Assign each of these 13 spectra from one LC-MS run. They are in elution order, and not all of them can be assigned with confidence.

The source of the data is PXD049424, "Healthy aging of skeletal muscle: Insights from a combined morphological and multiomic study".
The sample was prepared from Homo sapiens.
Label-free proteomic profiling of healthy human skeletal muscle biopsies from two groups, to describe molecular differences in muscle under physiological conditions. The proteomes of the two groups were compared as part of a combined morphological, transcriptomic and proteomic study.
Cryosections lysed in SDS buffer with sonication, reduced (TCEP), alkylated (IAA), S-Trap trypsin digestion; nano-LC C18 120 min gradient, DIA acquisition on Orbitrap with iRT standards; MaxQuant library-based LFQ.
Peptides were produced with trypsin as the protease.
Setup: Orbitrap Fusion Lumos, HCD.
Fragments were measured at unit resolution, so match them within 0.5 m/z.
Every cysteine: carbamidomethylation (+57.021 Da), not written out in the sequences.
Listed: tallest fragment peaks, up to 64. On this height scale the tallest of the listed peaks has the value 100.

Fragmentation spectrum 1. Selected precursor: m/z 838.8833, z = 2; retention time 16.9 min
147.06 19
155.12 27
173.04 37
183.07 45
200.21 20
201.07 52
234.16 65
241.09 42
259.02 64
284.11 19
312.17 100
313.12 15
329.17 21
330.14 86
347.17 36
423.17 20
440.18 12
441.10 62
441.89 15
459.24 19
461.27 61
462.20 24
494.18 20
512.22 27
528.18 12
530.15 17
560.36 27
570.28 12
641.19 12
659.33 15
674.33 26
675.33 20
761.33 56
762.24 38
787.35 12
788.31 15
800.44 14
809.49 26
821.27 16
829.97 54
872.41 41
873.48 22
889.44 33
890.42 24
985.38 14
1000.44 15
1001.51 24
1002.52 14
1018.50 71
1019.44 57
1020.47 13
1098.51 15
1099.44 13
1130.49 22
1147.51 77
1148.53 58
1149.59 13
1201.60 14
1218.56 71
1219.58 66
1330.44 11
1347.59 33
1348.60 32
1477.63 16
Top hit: Q[Deamidated]AEEAEEQSNVNLSK, 0.95
Calculated monoisotopic mass: 1675.7537 Da; Mass error: -1.0 ppm; Matched intensity: 74%; From protein: Myosin-1 (MYH1, P12882); Residues whose order the peaks leave open: Q1-A2
Fragment matches:
y1 147.06
y2 234.16
y3 347.17
y4 461.27
y5 560.36
y6 674.33
y7 761.33
y8 889.44
y9 1018.50
y10 1147.51
y11 1218.56
y12 1347.59
b2 201.07
b3 330.14
b4 459.24
b5 530.15
b6 659.33
b7 788.31
b12 1330.44
y3-H2O 329.17
y9-H2O 1000.44
y9-NH3 1001.51
y10-NH3 1130.49
y11-NH3 1201.60
b2-H2O 183.07
b3-H2O 312.17
b4-H2O 441.10
b5-H2O 512.22
b6-H2O 641.19
b9-H2O 985.38
a2 173.04
parent-H2O 2+ 829.97
y4 iso1 462.20
y8 iso1 890.42
y9-NH3 iso1 1002.52
y9 iso1 1019.44
y10 iso1 1148.53
y11 iso1 1219.58
y12 iso1 1348.60

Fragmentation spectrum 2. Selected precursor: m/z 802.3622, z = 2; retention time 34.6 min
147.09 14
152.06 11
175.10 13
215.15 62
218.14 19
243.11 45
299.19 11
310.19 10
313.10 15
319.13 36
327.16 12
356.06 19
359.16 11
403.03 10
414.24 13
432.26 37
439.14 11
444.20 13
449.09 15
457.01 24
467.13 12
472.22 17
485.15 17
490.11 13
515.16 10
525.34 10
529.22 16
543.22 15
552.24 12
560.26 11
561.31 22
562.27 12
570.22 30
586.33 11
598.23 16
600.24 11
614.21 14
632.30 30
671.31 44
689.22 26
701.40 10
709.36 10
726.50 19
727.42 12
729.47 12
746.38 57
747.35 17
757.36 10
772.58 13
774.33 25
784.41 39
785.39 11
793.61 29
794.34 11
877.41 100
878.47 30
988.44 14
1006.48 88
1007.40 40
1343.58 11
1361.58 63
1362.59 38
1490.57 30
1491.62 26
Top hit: LED[Dehydrated]EEEMNAELTAK, 0.50; else LEDE[Dehydrated]EEMNAELTAK, 0.20; else LEDEE[Dehydrated]EMNAELTAK, 0.20
The peaks do not settle the modification site.
Fragment matches, taking the likeliest candidate:
y1 147.09
y2 218.14
y3 319.13
y4 432.26
y5 561.31
y6 632.30
y7 746.38
y8 877.41
y8 2+ 439.14
y9 1006.48
y12 1361.58
y13 1490.57
b2 243.11
b5 598.23
y4-H2O 414.24
y5-H2O 543.22
y9-H2O 988.44
y12-H2O 1343.58
a2 215.15
a5 570.22
parent-H2O 2+ 793.61
y7 iso1 747.35
y8 iso1 878.47
y9 iso1 1007.40
y12 iso1 1362.59
y13 iso1 1491.62

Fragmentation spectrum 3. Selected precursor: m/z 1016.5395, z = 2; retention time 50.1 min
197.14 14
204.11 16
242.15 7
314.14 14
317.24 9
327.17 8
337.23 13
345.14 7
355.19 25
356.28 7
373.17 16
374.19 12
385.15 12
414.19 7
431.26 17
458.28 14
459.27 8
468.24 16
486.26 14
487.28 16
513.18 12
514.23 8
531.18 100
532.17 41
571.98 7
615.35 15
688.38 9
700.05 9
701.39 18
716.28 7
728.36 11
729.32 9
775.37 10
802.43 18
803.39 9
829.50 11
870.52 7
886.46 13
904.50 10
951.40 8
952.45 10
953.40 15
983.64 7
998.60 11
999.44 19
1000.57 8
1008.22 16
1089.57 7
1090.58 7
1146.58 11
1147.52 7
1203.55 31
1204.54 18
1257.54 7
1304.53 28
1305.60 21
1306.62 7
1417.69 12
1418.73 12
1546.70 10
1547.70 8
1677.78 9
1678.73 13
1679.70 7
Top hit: KLIMELTGGGQESSGLNLGK, 0.99
Calculated monoisotopic mass: 2031.0670 Da; Mass error: -1.3 ppm; Matched intensity: 49%; From protein: Myozenin-1 (MYOZ1, Q9NP98); Residues whose order the peaks leave open: G10-Q11, G15-L16, G19-K20
Fragment matches:
y2 204.11
y3 317.24
y4 431.26
y7 688.38
y8 775.37
y9 904.50
y11 1089.57
y12 1146.58
y13 1203.55
y14 1304.53
y15 1417.69
y16 1546.70
y17 1677.78
y19 2+ 952.45
b2 242.15
b3 355.19
b4 486.26
b5 615.35
b6 728.36
b7 829.50
b8 886.46
b12 1257.54
b14 2+ 716.28
y4-NH3 414.19
b3-H2O 337.23
b4-H2O 468.24
b10-NH3 983.64
a3 327.17
a4 458.28
b3 iso1 356.28
y12 iso1 1147.52
y13 iso1 1204.54
y14 iso1 1305.60
y15 iso1 1418.73
y16 iso1 1547.70

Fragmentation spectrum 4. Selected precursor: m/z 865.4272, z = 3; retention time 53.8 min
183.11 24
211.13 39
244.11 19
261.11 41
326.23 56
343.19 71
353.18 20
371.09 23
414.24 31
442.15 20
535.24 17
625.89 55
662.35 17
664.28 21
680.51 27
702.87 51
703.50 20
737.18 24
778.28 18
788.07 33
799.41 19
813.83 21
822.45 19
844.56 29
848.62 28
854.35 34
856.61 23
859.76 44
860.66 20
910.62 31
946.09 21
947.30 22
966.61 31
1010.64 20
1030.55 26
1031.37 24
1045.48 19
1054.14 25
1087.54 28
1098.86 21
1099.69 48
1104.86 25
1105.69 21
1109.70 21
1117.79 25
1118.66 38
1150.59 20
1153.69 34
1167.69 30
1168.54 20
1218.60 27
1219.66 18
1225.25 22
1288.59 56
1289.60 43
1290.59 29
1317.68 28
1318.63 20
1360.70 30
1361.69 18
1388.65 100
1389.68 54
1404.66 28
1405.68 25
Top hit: [Formyl]-KLQHELEEAEERADIAESQVNK, 0.50; else K[Formyl]LQHELEEAEERADIAESQVNK, 0.30
The peaks do not settle the modification site.
Fragment matches, taking the likeliest candidate:
y2 261.11
y12 2+ 680.51
y18 2+ 1030.55
y19 2+ 1098.86
b4 535.24
b5 664.28
b14 2+ 854.35
b15 2+ 910.62
b16 2+ 946.09
b17 2+ 1010.64
b18 2+ 1054.14
b20 2+ 1167.69
y2-NH3 244.11
b10-NH3 1218.60
parent-H2O 3+ 859.76

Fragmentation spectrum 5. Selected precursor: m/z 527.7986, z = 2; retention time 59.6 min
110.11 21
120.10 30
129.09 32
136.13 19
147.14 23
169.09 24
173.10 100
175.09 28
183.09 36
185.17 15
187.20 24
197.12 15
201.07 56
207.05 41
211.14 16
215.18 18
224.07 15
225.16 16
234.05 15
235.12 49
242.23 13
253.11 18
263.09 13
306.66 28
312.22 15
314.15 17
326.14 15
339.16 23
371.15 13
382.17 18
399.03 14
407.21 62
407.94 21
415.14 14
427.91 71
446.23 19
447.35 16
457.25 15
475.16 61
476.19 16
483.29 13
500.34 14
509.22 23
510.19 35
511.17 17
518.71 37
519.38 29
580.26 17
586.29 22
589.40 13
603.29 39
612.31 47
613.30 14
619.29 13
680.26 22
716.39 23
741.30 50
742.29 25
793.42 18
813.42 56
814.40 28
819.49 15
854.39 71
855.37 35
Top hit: [Formyl]-VNPIQGLASK, 0.80
Fragment matches:
y1 147.14
y2 234.05
y5 475.16
y6 603.29
y7 716.39
y8 813.42
y8 2+ 407.21
b2 242.23
b3 339.16
b5 580.26
y1-H2O 129.09
y5-H2O 457.25
y6-NH3 586.29
b2-H2O 224.07
b2-NH3 225.16
b6-H2O 619.29
parent-H2O 2+ 518.71
y5 iso1 476.19
y8 iso1 814.40

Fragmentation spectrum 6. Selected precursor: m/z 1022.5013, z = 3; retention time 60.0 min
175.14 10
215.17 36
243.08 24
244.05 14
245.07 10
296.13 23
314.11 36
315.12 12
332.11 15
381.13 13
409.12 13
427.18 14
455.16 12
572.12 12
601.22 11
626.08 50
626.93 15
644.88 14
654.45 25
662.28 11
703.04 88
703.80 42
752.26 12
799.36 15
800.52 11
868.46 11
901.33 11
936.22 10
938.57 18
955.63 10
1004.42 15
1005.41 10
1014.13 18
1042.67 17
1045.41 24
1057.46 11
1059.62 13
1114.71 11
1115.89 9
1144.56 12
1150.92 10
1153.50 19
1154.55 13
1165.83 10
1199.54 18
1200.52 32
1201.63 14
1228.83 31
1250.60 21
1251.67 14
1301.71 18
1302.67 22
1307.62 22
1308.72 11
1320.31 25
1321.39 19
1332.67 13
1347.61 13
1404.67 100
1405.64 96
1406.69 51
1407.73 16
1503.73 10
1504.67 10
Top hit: EIAIYQDDLEGDAQVPGPPTGVHASEISR at M+1, 0.60; else EIAIYQDDLEGDAQ[Deamidated]VPGPPTGVHASEISR, 0.25
From protein: Myomesin-2 (MYOM2, P54296)
Fragment matches, taking the likeliest candidate:
y1 175.14
y6 662.28
y7 799.36
y11 1153.50
y12 1250.60
y13 1307.62
y13 2+ 654.45
y14 1404.67
y14 2+ 703.04
y15 1503.73
y15 2+ 752.26
b2 243.08
b3 314.11
b4 427.18
b4-H2O 409.12
a2 215.17
b3-H2O or y5 2+ 296.13
y12 2+ or y19 3+ 626.08
y11 iso1 1154.55
y12 iso1 1251.67
y13 iso1 1308.72
y14 iso1 1405.64
y15 iso1 1504.67

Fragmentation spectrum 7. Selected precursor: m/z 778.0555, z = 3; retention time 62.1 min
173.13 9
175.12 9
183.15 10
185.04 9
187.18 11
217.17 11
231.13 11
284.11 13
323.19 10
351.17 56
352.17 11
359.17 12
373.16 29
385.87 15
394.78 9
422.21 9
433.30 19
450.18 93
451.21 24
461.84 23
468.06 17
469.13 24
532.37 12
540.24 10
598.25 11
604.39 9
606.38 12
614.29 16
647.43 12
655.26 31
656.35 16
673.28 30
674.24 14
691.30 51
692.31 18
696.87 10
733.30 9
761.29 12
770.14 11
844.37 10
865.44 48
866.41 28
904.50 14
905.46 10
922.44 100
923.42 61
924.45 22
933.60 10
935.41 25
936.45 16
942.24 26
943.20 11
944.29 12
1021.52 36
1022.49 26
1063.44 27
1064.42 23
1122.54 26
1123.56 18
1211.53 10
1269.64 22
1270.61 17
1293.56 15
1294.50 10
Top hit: unassigned

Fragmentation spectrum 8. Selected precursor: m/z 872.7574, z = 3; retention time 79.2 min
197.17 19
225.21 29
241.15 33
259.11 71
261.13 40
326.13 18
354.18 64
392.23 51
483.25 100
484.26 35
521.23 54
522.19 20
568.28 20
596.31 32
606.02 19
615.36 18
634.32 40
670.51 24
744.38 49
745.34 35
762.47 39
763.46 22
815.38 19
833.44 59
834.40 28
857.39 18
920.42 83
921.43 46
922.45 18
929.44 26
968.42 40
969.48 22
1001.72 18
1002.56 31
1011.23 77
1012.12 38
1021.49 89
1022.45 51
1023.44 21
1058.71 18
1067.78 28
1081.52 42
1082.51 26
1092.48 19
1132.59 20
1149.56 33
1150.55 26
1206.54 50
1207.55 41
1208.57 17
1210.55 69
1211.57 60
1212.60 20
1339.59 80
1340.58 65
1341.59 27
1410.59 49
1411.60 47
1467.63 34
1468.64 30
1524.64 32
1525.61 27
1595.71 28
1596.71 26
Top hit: ELEEISERLE[Dehydrated]EAGGATSAQIEMNK, 0.50; else ELEEISERLEE[Dehydrated]AGGATSAQIEMNK, 0.10; else ELE[Dehydrated]EISERLEEAGGATSAQIEMNK, 0.05; else E[Dehydrated]LEEISERLEEAGGATSAQIEMNK, 0.05
The peaks do not settle the modification site.
Fragment matches, taking the likeliest candidate:
y2 261.13
y3 392.23
y4 521.23
y5 634.32
y6 762.47
y7 833.44
y8 920.42
y9 1021.49
y10 1092.48
y11 1149.56
y12 1206.54
y19 2+ 1001.72
y20 2+ 1058.71
b10 1210.55
b10 2+ 606.02
b11 1339.59
b11 2+ 670.51
b12 1410.59
b13 1467.63
b14 1524.64
b15 1595.71
y7-H2O 815.38
y11-NH3 1132.59
b2-H2O 225.21
b3-H2O 354.18
b8-H2O 968.42
b9-H2O 1081.52
b5-H2O or y17 3+ 596.31
y4 iso1 522.19
y6 iso1 763.46
y7 iso1 834.40
y8 iso1 921.43
y9 iso1 1022.45
y11 iso1 1150.55
y12 iso1 1207.55
b10 iso1 1211.57
b11 iso1 1340.58
b12 iso1 1411.60
b13 iso1 1468.64
b14 iso1 1525.61
b15 iso1 1596.71

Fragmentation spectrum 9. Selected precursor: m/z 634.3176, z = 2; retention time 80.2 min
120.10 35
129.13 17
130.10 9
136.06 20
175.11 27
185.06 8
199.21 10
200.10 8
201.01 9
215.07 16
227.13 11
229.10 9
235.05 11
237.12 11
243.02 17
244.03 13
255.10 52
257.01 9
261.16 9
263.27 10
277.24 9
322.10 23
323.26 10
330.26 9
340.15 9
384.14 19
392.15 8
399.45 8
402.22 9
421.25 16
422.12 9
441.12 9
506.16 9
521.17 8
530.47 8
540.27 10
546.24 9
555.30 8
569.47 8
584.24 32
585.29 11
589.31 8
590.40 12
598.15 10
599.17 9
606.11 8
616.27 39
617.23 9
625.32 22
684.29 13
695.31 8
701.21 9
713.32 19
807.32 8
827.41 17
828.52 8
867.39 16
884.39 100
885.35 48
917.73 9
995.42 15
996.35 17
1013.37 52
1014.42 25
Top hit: [Formyl]-LLEGNEYVFR, 0.85
Calculated monoisotopic mass: 1266.6245 Da; Mass error: -3.0 ppm; Matched intensity: 60%; From protein: Titin (TTN, Q8WZ42); Residues whose order the peaks leave open: L1-L2
Fragment matches:
y1 175.11
y2 322.10
y3 421.25
y4 584.24
y5 713.32
y6 827.41
y7 884.39
y8 1013.37
b2 255.10
b3 384.14
b4 441.12
b5 555.30
b6 684.29
y5-H2O 695.31
y7-NH3 867.39
y8-H2O 995.42
b2-H2O 237.12
a2 227.13
parent-H2O 2+ 625.32
Imm-F 120.10
Imm-Y 136.06
y4 iso1 585.29
y6 iso1 828.52
y7 iso1 885.35
y8 iso1 1014.42

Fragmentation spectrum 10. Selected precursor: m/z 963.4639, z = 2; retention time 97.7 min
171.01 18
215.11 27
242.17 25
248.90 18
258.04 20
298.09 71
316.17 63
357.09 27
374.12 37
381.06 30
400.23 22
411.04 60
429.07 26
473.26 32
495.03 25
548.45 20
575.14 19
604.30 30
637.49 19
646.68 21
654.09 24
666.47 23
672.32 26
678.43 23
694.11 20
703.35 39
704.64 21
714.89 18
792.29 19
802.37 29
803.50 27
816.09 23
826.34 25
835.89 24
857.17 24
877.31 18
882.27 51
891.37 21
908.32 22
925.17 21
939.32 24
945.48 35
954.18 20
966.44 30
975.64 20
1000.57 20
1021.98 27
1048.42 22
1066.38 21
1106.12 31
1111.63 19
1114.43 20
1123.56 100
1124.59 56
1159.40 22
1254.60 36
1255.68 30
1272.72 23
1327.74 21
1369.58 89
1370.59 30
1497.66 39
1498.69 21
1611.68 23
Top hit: [Formyl]-DATLQDMGTYVVMVGAAR, 0.85
Calculated monoisotopic mass: 1924.9023 Da; Mass error: +5.7 ppm; Matched intensity: 48%; From protein: Titin (TTN, Q8WZ42); Residues whose order the peaks leave open: D1-A2, T9-Y10, G15-R18
Fragment matches:
y4 374.12
y5 473.26
y6 604.30
y7 703.35
y8 802.37
y10 1066.38
y11 1123.56
y12 1254.60
y13 1369.58
y14 1497.66
b2 215.11
b3 316.17
b4 429.07
b6 672.32
y4-NH3 357.09
b3-H2O 298.09
b4-H2O 411.04
b6-H2O 654.09
y11 iso1 1124.59
y12 iso1 1255.68
y13 iso1 1370.59
y14 iso1 1498.69

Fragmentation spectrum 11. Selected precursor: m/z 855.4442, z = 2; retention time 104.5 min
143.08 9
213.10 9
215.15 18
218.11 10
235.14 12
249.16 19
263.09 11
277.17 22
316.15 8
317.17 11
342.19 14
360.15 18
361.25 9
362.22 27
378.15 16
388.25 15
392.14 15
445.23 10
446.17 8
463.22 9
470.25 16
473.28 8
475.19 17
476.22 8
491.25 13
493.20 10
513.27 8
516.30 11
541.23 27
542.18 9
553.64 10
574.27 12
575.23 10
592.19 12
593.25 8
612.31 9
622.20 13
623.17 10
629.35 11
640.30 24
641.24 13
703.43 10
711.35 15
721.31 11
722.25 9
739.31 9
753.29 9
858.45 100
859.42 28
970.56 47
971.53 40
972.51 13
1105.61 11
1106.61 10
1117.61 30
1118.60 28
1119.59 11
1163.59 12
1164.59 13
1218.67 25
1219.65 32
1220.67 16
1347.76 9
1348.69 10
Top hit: none found

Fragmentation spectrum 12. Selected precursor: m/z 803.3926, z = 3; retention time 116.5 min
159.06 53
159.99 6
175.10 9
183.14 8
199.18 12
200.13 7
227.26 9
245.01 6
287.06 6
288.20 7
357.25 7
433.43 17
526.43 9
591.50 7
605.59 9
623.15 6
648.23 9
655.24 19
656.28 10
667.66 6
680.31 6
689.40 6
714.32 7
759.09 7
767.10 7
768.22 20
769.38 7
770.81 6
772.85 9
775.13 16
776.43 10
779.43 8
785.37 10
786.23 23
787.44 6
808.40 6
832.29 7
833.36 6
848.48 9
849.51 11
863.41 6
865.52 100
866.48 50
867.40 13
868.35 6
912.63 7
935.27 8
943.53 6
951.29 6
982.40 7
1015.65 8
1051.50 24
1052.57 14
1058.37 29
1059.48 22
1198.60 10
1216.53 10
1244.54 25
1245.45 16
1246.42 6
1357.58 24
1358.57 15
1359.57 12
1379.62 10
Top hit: [Formyl]-GFNYHQGPEWLWPIGYFLR, 0.45
Fragment matches:
y1 175.10
y2 288.20
y5 655.24
y6 768.22
y7 865.52
y7 2+ 433.43
y8 1051.50
y8 2+ 526.43
b7 832.29
b9 1058.37
b10 1244.54
b11 1357.58
y7-NH3 848.48
y13-H2O 2+ 808.40
b6 or y18 3+ 775.13
Imm-W 159.06
y5 iso1 656.28
y6 iso1 769.38
y7 iso1 866.48
y8 iso1 1052.57
b9 iso1 1059.48
b10 iso1 1245.45
b11 iso1 1358.57

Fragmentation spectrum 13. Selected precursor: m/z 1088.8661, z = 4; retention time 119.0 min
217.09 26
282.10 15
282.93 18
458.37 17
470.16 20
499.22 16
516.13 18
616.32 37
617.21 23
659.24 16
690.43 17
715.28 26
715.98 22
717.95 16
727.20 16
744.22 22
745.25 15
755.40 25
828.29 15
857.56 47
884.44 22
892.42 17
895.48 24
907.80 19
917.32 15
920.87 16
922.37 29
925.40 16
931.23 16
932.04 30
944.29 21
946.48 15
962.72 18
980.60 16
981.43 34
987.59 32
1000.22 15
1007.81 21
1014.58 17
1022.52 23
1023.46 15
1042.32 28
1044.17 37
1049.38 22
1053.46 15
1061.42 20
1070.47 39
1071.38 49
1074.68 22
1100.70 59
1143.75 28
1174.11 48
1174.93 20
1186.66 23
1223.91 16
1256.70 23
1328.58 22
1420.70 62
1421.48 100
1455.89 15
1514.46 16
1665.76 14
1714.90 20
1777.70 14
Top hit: SEFPIWMMFASALPALLVFILIFLESQITTLIVSKPER at M+1, 0.90
Calculated monoisotopic mass: 4350.3816 Da; Matched intensity: 33%; From protein: Band 3 anion transport protein (SLC4A1, P02730); Residues whose order the peaks leave open: S1-E2, F3-M8, F9-L13, P14-L17, L24-Q27, T29-L31, S34-R38
Fragment matches:
y5 616.32
y6 715.28
y7 828.29
y10 1143.75
y11 1256.70
y15 2+ 857.56
y16 2+ 931.23
y17 2+ 987.59
y18 2+ 1044.17
y19 2+ 1100.70
y20 2+ 1174.11
y21 2+ 1223.91
y25 2+ 1420.70
y30 2+ 1665.76
b2 217.09
b8 1022.52
b8 iso1 1023.46